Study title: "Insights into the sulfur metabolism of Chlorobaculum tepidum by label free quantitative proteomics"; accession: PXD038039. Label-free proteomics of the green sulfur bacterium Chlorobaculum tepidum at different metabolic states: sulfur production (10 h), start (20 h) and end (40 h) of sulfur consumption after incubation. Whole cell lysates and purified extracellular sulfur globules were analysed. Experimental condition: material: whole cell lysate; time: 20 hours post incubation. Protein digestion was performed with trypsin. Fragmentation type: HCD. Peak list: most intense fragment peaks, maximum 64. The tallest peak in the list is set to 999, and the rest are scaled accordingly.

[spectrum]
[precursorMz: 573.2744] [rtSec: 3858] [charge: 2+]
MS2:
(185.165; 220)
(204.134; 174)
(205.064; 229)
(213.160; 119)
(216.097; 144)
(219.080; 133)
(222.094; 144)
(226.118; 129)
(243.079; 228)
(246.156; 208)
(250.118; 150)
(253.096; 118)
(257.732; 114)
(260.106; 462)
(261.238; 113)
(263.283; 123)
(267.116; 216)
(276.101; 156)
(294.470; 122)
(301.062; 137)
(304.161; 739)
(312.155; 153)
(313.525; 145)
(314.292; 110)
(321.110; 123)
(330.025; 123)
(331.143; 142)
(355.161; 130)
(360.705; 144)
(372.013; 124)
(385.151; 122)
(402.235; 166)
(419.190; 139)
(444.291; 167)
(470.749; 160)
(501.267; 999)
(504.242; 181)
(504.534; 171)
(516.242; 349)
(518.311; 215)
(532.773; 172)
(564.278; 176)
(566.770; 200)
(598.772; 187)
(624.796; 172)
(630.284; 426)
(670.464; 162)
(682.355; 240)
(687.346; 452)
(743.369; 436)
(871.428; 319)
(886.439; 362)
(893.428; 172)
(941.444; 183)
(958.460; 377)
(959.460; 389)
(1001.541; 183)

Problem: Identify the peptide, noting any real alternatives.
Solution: MQAQWPQEK
Match probability: 0.99

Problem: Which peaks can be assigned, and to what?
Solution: y4+ at 501.267, y5+ at 687.346, y7+ at 886.439, b2+ at 260.106, b3+ at 331.143, b2-NH3+ at 243.079, int(PQE) at 355.161

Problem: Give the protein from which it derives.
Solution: Dephospho-CoA kinase (coaE, Q8KD46), residues 166 to 174.

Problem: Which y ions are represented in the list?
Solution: y4, y5 and y7.